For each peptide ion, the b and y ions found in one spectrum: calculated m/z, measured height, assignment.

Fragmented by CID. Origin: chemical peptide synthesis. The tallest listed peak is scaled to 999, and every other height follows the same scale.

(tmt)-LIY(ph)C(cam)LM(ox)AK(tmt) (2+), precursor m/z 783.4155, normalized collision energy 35
peak 343.254 I=669 (b1)
peak 376.276 I=999 (y1)
peak 434.235 I=20 (y5(2+))
peak 447.313 I=440 (y2)
peak 456.338 I=470 (b2)
peak 555.750 I=40 (y6(2+))
peak 594.348 I=230 (y3)
peak 612.292 I=40 (y7(2+))
peak 699.368 I=280 (b3)
peak 707.432 I=220 (y4)
peak 859.399 I=210 (b4)
peak 867.463 I=150 (y5)
peak 972.483 I=240 (b5)
peak 1110.493 I=460 (y6)
peak 1119.518 I=330 (b6)
peak 1190.555 I=659 (b7)
peak 1223.577 I=460 (y7)

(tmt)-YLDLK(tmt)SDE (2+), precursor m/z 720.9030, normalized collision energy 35
peak 393.234 I=90 (b1)
peak 506.318 I=50 (b2)
peak 524.790 I=20 (y7(2+))
peak 546.347 I=130 (b5(2+))
peak 589.863 I=30 (b6(2+))
peak 621.345 I=440 (b3)
peak 647.376 I=999 (b7(2+))
peak 707.377 I=40 (y4)
peak 734.429 I=20 (b4)
peak 820.461 I=370 (y5)
peak 935.488 I=90 (y6)
peak 1048.572 I=100 (y7)

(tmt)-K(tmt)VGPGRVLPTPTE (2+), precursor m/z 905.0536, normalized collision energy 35
peak 346.161 I=322 (y3)
peak 447.209 I=17 (y4)
peak 527.350 I=288 (b6(2+))
peak 544.261 I=152 (y5)
peak 576.885 I=237 (b7(2+))
peak 587.428 I=863 (b1)
peak 611.843 I=34 (y12(2+))
peak 633.427 I=677 (b8(2+))
peak 657.345 I=119 (y6)
peak 681.953 I=119 (b9(2+))
peak 686.497 I=423 (b2)
peak 732.477 I=593 (b10(2+))
peak 743.518 I=288 (b3)
peak 781.003 I=34 (b11(2+))
peak 831.527 I=779 (b12(2+))
peak 840.571 I=999 (b4)
peak 897.592 I=17 (b5)
peak 912.515 I=34 (y8)
peak 969.536 I=68 (y9)
peak 1053.693 I=85 (b6)
peak 1066.589 I=254 (y10)
peak 1123.611 I=779 (y11)
peak 1152.762 I=152 (b7)
peak 1222.679 I=863 (y12)
peak 1265.846 I=593 (b8)
peak 1463.946 I=169 (b10)

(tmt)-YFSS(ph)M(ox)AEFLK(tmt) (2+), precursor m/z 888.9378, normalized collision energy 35
peak 376.276 I=270 (y1)
peak 393.234 I=100 (b1)
peak 489.360 I=80 (y2)
peak 540.302 I=90 (b2)
peak 575.774 I=20 (y7(2+))
peak 619.290 I=20 (y8(2+))
peak 627.334 I=80 (b3)
peak 636.428 I=160 (y3)
peak 692.825 I=20 (y9(2+))
peak 765.471 I=100 (y4)
peak 794.332 I=999 (b4)
peak 836.508 I=110 (y5)
peak 983.543 I=130 (y6)
peak 1012.405 I=30 (b6)
peak 1141.447 I=60 (b7)
peak 1150.542 I=20 (y7)
peak 1237.574 I=20 (y8)
peak 1288.516 I=30 (b8)
peak 1384.642 I=50 (y9)
peak 1401.600 I=80 (b9)

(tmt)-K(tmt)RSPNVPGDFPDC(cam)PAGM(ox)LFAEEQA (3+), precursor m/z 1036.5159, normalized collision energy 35
peak 521.332 I=50 (b5(2+))
peak 547.236 I=20 (y5)
peak 570.866 I=120 (b6(2+))
peak 587.428 I=30 (b1)
peak 647.903 I=20 (b8(2+))
peak 694.304 I=20 (y6)
peak 705.417 I=999 (b9(2+))
peak 778.951 I=370 (b10(2+))
peak 807.388 I=30 (y7)
peak 827.477 I=30 (b11(2+))
peak 830.561 I=10 (b3)
peak 884.991 I=689 (b12(2+))
peak 927.614 I=20 (b4)
peak 954.424 I=20 (y8)
peak 965.006 I=230 (b13(2+))
peak 1011.445 I=20 (y9)
peak 1013.533 I=20 (b14(2+))
peak 1049.051 I=40 (b15(2+))
peak 1077.562 I=70 (b16(2+))
peak 1140.725 I=30 (b6)
peak 1151.080 I=170 (b17(2+))
peak 1179.535 I=80 (y11)
peak 1207.622 I=160 (b18(2+))
peak 1281.156 I=220 (b19(2+))
peak 1294.800 I=10 (b8)
peak 1316.674 I=170 (b20(2+))
peak 1339.566 I=50 (y12)
peak 1381.196 I=160 (b21(2+))
peak 1409.827 I=70 (b9)
peak 1445.717 I=130 (b22(2+))
peak 1551.645 I=60 (y14)
peak 1698.714 I=60 (y15)
peak 1768.975 I=20 (b12)
peak 1967.815 I=20 (y18)

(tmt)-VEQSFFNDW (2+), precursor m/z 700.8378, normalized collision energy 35
peak 205.097 I=70 (y1)
peak 320.124 I=200 (y2)
peak 329.239 I=60 (b1)
peak 434.167 I=200 (y3)
peak 458.281 I=100 (b2)
peak 581.235 I=420 (y4)
peak 586.340 I=260 (b3)
peak 673.372 I=330 (b4)
peak 728.304 I=110 (y5)
peak 815.336 I=110 (y6)
peak 820.440 I=999 (b5)
peak 943.394 I=50 (y7)
peak 967.509 I=559 (b6)
peak 1072.437 I=30 (y8)
peak 1081.552 I=330 (b7)
peak 1196.578 I=579 (b8)

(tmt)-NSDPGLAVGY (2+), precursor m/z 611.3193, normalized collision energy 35
peak 239.103 I=136 (y2)
peak 338.171 I=318 (y3)
peak 409.208 I=272 (y4)
peak 522.292 I=91 (y5)
peak 546.272 I=318 (b3)
peak 579.314 I=727 (y6)
peak 676.366 I=227 (y7)
peak 700.346 I=45 (b5)
peak 813.430 I=454 (b6)
peak 884.468 I=999 (b7)
peak 983.536 I=272 (b8)
peak 1040.557 I=91 (b9)

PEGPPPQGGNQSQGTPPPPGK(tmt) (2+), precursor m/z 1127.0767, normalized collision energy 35
peak 376.276 I=30 (y1)
peak 433.297 I=40 (y2)
peak 530.350 I=80 (y3)
peak 627.403 I=410 (y4)
peak 703.341 I=20 (b7)
peak 724.456 I=250 (y5)
peak 817.384 I=10 (b9)
peak 821.508 I=999 (y6)
peak 839.939 I=10 (y15(2+))
peak 888.466 I=20 (y16(2+))
peak 922.556 I=40 (y7)
peak 931.427 I=40 (b10)
peak 936.992 I=80 (y17(2+))
peak 979.577 I=80 (y8)
peak 985.518 I=270 (y18(2+))
peak 1014.029 I=430 (y19(2+))
peak 1059.485 I=60 (b11)
peak 1078.550 I=30 (y20(2+))
peak 1107.636 I=10 (y9)
peak 1194.668 I=50 (y10)
peak 1274.576 I=40 (b13)
peak 1322.727 I=20 (y11)
peak 1331.597 I=20 (b14)
peak 1432.645 I=300 (b15)
peak 1436.770 I=30 (y12)
peak 1493.791 I=20 (y13)
peak 1529.698 I=20 (b16)
peak 1550.812 I=30 (y14)
peak 1626.751 I=30 (b17)
peak 1775.924 I=20 (y16)

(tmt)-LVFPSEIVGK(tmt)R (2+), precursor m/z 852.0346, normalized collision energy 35
peak 343.254 I=370 (b1)
peak 442.323 I=500 (b2)
peak 532.377 I=20 (y2)
peak 589.398 I=500 (y3)
peak 631.377 I=70 (y9(2+))
peak 680.911 I=70 (y10(2+))
peak 686.444 I=30 (b4)
peak 688.467 I=60 (y4)
peak 764.979 I=100 (b10(2+))
peak 773.476 I=150 (b5)
peak 801.551 I=250 (y5)
peak 902.518 I=120 (b6)
peak 930.593 I=30 (y6)
peak 1015.603 I=90 (b7)
peak 1017.625 I=50 (y7)
peak 1114.671 I=999 (b8)
peak 1171.692 I=10 (b9)
peak 1261.747 I=559 (y9)
peak 1360.815 I=340 (y10)
peak 1528.950 I=90 (b10)

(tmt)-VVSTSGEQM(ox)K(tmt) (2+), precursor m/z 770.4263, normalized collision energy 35
peak 329.239 I=745 (b1)
peak 376.276 I=254 (y1)
peak 428.307 I=563 (b2)
peak 462.737 I=36 (y6(2+))
peak 513.260 I=164 (y7(2+))
peak 515.339 I=418 (b3)
peak 523.311 I=164 (y2)
peak 606.311 I=91 (y9(2+))
peak 616.387 I=472 (b4)
peak 651.370 I=381 (y3)
peak 703.419 I=472 (b5)
peak 837.434 I=254 (y5)
peak 889.483 I=509 (b7)
peak 924.466 I=272 (y6)
peak 1017.541 I=200 (b8)
peak 1025.513 I=164 (y7)
peak 1112.546 I=999 (y8)
peak 1164.577 I=236 (b9)
peak 1211.614 I=708 (y9)

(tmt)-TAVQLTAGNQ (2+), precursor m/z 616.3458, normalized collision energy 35
peak 261.119 I=87 (y2)
peak 318.141 I=282 (y3)
peak 331.218 I=43 (b1)
peak 389.178 I=304 (y4)
peak 501.323 I=348 (b3)
peak 603.310 I=109 (y6)
peak 731.368 I=174 (y7)
peak 843.514 I=847 (b6)
peak 914.551 I=999 (b7)
peak 971.572 I=239 (b8)
peak 1085.615 I=348 (b9)

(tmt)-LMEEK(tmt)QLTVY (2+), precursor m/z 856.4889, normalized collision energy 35
peak 343.254 I=70 (b1)
peak 474.295 I=40 (b2)
peak 545.323 I=50 (b5(2+))
peak 603.337 I=80 (b3)
peak 609.352 I=300 (b6(2+))
peak 623.340 I=10 (y5)
peak 665.894 I=380 (b7(2+))
peak 685.365 I=10 (y9(2+))
peak 716.418 I=999 (b8(2+))
peak 732.380 I=70 (b4)
peak 765.952 I=659 (b9(2+))
peak 980.598 I=70 (y6)
peak 1089.638 I=50 (b5)
peak 1109.640 I=60 (y7)
peak 1217.696 I=20 (b6)
peak 1238.683 I=40 (y8)
peak 1330.781 I=20 (b7)
peak 1369.724 I=90 (y9)